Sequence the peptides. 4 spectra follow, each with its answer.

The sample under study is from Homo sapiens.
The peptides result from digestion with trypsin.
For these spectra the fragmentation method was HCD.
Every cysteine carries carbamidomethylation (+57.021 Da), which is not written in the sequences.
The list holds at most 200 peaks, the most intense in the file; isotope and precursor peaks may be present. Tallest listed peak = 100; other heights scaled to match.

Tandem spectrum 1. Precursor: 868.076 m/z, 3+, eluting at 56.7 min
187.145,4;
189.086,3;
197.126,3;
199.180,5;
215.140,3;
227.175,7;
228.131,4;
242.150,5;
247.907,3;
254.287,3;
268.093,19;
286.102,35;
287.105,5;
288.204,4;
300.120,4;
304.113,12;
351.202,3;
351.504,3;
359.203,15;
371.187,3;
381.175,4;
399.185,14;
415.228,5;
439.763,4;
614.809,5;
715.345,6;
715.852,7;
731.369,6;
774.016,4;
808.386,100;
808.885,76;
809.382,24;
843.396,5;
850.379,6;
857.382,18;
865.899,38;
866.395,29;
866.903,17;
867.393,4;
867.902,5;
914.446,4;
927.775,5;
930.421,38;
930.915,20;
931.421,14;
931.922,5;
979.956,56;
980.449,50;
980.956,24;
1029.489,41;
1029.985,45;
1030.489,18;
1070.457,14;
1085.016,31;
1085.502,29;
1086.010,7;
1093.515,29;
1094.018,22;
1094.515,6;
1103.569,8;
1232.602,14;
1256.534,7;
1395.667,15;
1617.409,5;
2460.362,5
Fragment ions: [(808.386, "y(14)^2"), (808.885, "y(14)^2 M+1"), (979.956, "y(17)^2"), (980.449, "y(17)^2 M+1"), (1029.985, "y(18)^2 M+1"), (1029.489, "y(18)^2"), (865.899, "y(15)^2"), (930.421, "y(16)^2"), (286.102, "b(3)-H2O"), (1093.515, "y(19)^2"), (866.395, "y(15)^2 M+1"), (809.382, "y(14)^2 M+2"), (980.956, "y(17)^2 M+2"), (1094.018, "y(19)^2 M+1"), (930.915, "y(16)^2 M+1"), (1030.489, "y(18)^2 M+2"), (857.382, "y(15)-NH3^2"), (866.903, "y(15)^2 M+2"), (399.185, "b(4)-H2O"), (931.421, "y(16)^2 M+2"), (304.113, "b(3)"), (1094.515, "y(19)^2 M+2"), (242.150, "int IQ"), (287.105, "b(3)-H2O M+1"), (931.922, "y(16)^2 M+3"), (914.446, "y(7)"), (187.145, "int TI-CO"), (215.140, "int TI"), (189.086, "int ST"), (197.126, "int TI-H2O")]
Possible sequences:
1. DSTIQVVEN(+0.98)GESSQGRFSVQMFR (90%)
Molecular formula: C109H172N32O40S | Calculated mass: 2601.2129 Da | Matched intensity: 74% | Cleavages seen: 8 of 22 | Stretches of unproven order: D1-T3, G10-R16, F17-R23

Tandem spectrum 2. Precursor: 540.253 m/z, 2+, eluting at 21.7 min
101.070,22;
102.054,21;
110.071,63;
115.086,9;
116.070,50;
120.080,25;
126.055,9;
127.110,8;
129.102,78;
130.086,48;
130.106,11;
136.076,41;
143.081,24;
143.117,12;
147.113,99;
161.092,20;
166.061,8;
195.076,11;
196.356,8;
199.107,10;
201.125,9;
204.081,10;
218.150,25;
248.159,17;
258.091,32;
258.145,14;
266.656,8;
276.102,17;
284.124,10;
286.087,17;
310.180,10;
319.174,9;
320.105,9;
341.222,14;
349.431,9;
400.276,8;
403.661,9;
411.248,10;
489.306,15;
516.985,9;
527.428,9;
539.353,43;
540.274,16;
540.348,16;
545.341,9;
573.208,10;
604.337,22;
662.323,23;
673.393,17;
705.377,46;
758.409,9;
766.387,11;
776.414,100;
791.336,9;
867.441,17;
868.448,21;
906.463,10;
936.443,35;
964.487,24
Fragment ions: [(776.414, "y(7)"), (147.113, "y(1)"), (129.102, "y(1)-H2O"), (116.070, "a(1)"), (130.086, "y(1)-NH3"), (705.377, "y(6)"), (936.443, "y(8)"), (101.070, "Imm-Q"), (248.159, "y(2)"), (276.102, "a(2)"), (286.087, "b(2)-H2O"), (489.306, "y(4)"), (130.106, "y(1)-H2O M+1"), (758.409, "y(7)-H2O")]
Possible sequences:
1. (+42.01)-TCATDLQTK (99%)
Molecular formula: C43H74N12O18S | Calculated mass: 1078.4965 Da | Matched intensity: 44% | Cleavages seen: 6 of 8 | Stretches of unproven order: T4-D5, L6-Q7

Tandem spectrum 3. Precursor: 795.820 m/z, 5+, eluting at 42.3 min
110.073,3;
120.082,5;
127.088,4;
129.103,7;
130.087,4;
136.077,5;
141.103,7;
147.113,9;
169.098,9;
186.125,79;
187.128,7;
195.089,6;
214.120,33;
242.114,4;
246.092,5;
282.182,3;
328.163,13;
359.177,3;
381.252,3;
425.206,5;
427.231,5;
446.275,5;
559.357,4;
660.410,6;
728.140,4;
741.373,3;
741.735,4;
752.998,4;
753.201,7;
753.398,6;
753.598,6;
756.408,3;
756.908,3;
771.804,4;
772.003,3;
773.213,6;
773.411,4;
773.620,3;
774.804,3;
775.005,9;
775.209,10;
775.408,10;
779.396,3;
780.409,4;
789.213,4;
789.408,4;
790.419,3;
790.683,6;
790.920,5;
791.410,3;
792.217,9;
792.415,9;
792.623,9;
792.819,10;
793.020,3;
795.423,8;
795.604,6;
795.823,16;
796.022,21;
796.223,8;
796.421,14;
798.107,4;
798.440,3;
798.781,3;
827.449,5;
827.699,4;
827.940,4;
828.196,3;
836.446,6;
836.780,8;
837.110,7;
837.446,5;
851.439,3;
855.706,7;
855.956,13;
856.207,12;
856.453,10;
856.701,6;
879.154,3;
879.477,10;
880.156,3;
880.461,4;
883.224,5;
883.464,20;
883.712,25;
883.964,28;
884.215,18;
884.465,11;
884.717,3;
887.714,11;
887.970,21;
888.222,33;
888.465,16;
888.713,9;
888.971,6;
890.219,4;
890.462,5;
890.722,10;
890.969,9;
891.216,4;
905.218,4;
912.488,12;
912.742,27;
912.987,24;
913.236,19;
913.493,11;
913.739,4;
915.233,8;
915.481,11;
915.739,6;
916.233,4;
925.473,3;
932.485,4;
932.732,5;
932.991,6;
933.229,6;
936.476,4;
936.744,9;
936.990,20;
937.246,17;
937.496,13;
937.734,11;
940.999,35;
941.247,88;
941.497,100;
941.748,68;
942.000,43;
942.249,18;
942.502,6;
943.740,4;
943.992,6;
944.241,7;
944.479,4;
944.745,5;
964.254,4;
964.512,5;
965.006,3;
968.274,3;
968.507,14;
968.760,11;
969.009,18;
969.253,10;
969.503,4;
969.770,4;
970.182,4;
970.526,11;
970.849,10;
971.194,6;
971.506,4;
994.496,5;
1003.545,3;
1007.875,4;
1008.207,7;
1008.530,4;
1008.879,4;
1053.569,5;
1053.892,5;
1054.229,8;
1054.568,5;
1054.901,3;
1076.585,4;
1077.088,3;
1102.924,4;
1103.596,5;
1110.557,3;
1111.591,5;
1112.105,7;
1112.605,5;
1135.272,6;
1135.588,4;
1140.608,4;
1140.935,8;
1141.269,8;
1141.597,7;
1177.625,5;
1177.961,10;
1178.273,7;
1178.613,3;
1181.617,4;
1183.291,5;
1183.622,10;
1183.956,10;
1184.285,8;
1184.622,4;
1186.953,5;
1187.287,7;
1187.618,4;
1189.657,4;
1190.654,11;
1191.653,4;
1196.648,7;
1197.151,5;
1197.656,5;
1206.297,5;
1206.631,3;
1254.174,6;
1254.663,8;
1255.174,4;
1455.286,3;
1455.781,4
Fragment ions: [(186.125, "a(2)"), (214.120, "b(2)"), (328.163, "b(3)"), (1183.956, "y(29)^3 M+2"), (1183.622, "y(29)^3 M+1"), (792.415, "p-NH3^5 M+1"), (147.113, "y(1)"), (792.217, "p-NH3^5"), (836.780, "y(21)^3 M+1"), (1141.269, "y(28)^3 M+2"), (1140.935, "y(28)^3 M+1"), (1184.285, "y(29)^3 M+3"), (129.103, "y(1)-H2O"), (1008.207, "y(25)^3 M+1"), (753.201, "y(31)^5 M+1"), (187.128, "a(2) M+1"), (1196.648, "y(20)^2"), (837.110, "y(21)^3 M+2"), (1141.597, "y(28)^3 M+3"), (753.598, "y(31)^5 M+3"), (836.446, "y(21)^3"), (1254.174, "y(21)^2"), (753.398, "y(31)^5 M+2"), (427.231, "b(4)"), (1197.151, "y(20)^2 M+1"), (1053.569, "y(26)^3"), (1183.291, "y(29)^3"), (120.082, "Imm-F"), (837.446, "y(21)^3 M+3"), (425.206, "y(3)"), (1111.591, "y(18)^2"), (1197.656, "y(20)^2 M+2"), (136.077, "Imm-Y"), (798.107, "y(20)^3"), (780.409, "y(6)"), (1135.588, "b(10)-H2O"), (1007.875, "y(25)^3"), (970.182, "y(24)^3"), (1140.608, "y(28)^3"), (130.087, "y(1)-NH3"), (752.998, "y(31)^5"), (798.781, "y(20)^3 M+2"), (798.440, "y(20)^3 M+1"), (879.154, "y(22)^3"), (110.073, "Imm-H")]
Possible sequences:
1. NVNVQNFHISWKDGLAFNALIHRHRPELIEYDK as its M+1 isotope (85%)
2. anything else (15%)
Molecular formula: C181H273N53O49 | Calculated mass: 3973.0500 Da | Matched intensity: 20% | Cleavages seen: 14 of 32 | Stretches of unproven order: N1-V2, N6-F7, S10-W11, G14-L15, A16-E27, L28-E30, Y31-D32

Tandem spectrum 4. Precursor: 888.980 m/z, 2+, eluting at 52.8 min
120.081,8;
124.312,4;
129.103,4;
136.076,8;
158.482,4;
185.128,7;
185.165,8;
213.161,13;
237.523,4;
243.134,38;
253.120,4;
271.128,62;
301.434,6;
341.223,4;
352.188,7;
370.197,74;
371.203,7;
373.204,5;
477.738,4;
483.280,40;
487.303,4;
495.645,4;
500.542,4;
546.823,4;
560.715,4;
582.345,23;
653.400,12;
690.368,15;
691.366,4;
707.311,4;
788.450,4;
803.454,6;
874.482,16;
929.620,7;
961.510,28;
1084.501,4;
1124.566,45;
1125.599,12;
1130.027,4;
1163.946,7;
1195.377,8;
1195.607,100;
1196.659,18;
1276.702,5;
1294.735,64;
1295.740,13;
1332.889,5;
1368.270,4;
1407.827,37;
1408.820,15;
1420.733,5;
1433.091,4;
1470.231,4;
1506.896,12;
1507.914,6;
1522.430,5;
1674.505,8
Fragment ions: [(1195.607, "y(11)"), (370.197, "b(3)"), (271.128, "b(2)"), (1124.566, "y(10)"), (483.280, "b(4)"), (243.134, "a(2)"), (961.510, "y(9)"), (582.345, "b(5)"), (213.161, "int IV"), (136.076, "Imm-Y"), (185.165, "int IV-CO"), (371.203, "b(3) M+1"), (352.188, "b(3)-H2O"), (185.128, "int AL"), (253.120, "b(2)-H2O"), (129.103, "y(1)-H2O")]
Possible sequences:
1. (+42.01)-DIVLVAYSALGSQRDK (90%)
Molecular formula: C78H129N21O26 | Calculated mass: 1775.9418 Da | Matched intensity: 56% | Cleavages seen: 6 of 15 | Stretches of unproven order: D1-I2, S8-K16